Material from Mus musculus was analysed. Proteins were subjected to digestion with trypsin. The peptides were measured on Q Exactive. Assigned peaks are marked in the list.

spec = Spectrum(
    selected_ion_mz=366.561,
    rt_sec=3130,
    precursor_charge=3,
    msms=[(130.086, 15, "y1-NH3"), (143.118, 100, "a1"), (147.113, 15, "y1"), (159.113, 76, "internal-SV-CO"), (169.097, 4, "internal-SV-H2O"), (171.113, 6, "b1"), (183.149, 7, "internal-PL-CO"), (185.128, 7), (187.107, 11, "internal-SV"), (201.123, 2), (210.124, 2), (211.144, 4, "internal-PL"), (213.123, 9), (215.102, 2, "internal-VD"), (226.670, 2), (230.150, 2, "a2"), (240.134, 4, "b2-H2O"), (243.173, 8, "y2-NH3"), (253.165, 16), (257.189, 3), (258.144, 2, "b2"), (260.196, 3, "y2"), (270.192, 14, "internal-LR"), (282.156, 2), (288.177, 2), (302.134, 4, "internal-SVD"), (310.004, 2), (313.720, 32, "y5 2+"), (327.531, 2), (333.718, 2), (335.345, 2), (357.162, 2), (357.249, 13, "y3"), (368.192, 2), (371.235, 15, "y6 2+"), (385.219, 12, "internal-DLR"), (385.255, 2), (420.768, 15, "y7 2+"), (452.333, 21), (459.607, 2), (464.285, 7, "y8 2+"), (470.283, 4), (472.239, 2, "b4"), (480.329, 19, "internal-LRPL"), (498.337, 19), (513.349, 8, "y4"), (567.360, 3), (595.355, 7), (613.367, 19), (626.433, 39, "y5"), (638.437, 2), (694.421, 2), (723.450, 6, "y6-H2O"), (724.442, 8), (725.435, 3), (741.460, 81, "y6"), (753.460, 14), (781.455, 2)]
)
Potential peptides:
* [+57.0215]-LSVDLRPLK (fairly confident)
Chemical formula: C49H88N14O14; Matched intensity: 76%; Backbone bonds with an ion: 8 of 8; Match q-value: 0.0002; Source protein: Myosin-binding protein C, slow-type (Mybpc1, A0A571BEN1); Protein's organism: Mus musculus; Residues whose order the peaks leave open: none